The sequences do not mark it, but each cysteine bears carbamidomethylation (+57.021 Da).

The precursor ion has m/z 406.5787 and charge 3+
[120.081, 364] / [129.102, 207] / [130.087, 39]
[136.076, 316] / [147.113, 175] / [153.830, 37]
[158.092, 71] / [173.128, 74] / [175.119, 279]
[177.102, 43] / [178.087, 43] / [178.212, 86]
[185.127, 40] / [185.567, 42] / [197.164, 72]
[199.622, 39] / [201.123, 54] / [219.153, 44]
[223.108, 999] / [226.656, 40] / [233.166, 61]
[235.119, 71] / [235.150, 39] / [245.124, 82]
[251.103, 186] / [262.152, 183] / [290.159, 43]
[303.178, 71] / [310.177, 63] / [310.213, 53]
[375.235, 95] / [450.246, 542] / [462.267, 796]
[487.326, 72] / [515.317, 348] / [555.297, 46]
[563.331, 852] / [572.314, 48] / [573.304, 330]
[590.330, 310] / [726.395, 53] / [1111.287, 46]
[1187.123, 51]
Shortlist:
1) KITTALQSLSR	99%
Modified residues: none
Error: +0.3 ppm
Share of listed intensity explained: 35%
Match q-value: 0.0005
Precursor neutral mass: 1216.714 Da
Order taken from the database: K1-A5
Marked peaks: 175.119 y(1) | 262.152 y(2) | 375.235 y(3) | 462.267 y(4) | 590.330 y(5) | 515.317 b(5) | 158.092 y(1)-NH3 | 245.124 y(2)-NH3 | 572.314 y(5)-H2O | 573.304 y(5)-NH3 | 487.326 a(5)

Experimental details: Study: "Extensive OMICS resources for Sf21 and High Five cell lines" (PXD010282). The study's record names Spodoptera frugiperda and Trichoplusia ni. Sample conditions: strain: High Five; material: cells; extract: tryptic peptides, high pH reversed-phase prefractionated; method: MaxQuant Andromeda peak list, HCD FTMS. Enzyme: trypsin. Peaks come from MaxQuant's processed lists, in which most multiply charged fragments are given as 1+.